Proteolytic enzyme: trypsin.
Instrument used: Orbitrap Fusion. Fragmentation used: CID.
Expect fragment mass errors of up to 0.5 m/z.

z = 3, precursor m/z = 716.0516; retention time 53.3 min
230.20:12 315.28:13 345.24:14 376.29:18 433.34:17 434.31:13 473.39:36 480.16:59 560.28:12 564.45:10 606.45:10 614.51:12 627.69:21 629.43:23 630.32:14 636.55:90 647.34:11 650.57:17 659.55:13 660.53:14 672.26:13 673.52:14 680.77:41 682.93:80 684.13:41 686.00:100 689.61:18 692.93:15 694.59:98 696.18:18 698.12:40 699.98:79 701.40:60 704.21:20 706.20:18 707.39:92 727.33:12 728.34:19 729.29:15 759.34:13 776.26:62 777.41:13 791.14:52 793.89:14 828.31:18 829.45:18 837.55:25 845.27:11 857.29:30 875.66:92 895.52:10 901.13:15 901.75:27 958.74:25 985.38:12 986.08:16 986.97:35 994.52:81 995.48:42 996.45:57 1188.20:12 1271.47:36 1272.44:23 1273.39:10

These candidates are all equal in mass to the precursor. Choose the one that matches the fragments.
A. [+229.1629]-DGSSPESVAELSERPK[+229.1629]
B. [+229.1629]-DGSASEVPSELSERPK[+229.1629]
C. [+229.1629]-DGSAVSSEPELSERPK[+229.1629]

Option B.

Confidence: near certain, 99%
Fragment assignments: [(345.24, "b1"), (376.29, "y1"), (473.39, "y2"), (480.16, "y6 2+"), (560.28, "b4"), (629.43, "y3"), (636.55, "y9 2+"), (647.34, "b5"), (686.00, "y10 2+"), (776.26, "b6"), (777.41, "b6 M+1"), (793.89, "y12 2+"), (837.55, "b14 2+"), (875.66, "b7"), (901.75, "y15 2+"), (958.74, "y6")]